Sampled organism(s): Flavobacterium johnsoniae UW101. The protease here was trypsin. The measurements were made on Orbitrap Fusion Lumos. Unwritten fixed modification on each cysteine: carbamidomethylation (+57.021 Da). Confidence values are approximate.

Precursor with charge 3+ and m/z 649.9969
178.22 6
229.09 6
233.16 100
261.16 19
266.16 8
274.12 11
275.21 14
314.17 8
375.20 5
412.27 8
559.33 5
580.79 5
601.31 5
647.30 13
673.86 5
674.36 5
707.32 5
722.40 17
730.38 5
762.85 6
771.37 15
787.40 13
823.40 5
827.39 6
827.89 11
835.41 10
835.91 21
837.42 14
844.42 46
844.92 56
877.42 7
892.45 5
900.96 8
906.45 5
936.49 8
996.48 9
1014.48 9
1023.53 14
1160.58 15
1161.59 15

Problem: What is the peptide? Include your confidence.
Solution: FINNNGKHSVDYFHKK (confidence 0.99)

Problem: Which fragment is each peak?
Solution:
ion	m/z
a2	233.16
y14²⁺ isotope	844.92
y14²⁺	844.42
y14-NH3²⁺	835.91
b2	261.16
y5	722.40
y9	1160.58
y9 isotope	1161.59
y2	275.21
y6	837.42
y8	1023.53
y13²⁺	787.40
y14-H2O²⁺	835.41
y15²⁺	900.96
y3	412.27
KH internal	266.16
y7	936.49
NN internal	229.09
y12²⁺	730.38
y9²⁺	580.79
b3	375.20
y4	559.33

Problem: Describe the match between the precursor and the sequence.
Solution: The m/z calculates to 649.9990, so the error is -3.2 ppm.

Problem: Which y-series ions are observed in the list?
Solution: y2, y3, y4, y5, y6, y7, y8, y9, y12, y13, y14 and y15.

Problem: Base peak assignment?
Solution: The peak at m/z 233.16 comes from a2, that is, the first 2 residues (FI), charge 1+, minus CO.

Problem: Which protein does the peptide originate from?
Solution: succinate dehydrogenase (Fjoh_0676, A5FM52), residues 518 to 533.